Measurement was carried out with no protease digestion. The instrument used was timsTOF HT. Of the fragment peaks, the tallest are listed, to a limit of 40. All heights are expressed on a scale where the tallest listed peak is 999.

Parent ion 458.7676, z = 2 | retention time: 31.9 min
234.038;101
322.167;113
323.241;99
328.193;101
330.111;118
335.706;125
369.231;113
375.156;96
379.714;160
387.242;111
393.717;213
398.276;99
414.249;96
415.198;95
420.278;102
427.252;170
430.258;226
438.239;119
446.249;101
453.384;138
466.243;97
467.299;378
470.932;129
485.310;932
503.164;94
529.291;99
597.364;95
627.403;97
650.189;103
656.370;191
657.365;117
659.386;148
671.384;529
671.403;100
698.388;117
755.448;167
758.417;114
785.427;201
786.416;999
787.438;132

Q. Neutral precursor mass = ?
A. Neutral mass = 2 × (m/z − 1.00728) = 915.521 Da.

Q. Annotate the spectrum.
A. {"659.386": "y(5)", "485.310": "b(5)", "671.384": "b(6)", "785.427": "b(7)", "415.198": "y(3)-NH3", "755.448": "y(6)-NH3", "467.299": "b(5)-H2O", "398.276": "int(GIKV)", "414.249": "int(KVW)"}

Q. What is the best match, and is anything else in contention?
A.
  SGIKVWNL, probability 98%

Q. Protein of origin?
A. Transducin-like enhancer protein 6 (Tle6, Q9WVB3), residues 314 to 321.

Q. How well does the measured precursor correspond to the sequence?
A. The theoretical value, m/z 458.7662, yields a relative error of +3.1 ppm.

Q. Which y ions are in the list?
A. y5.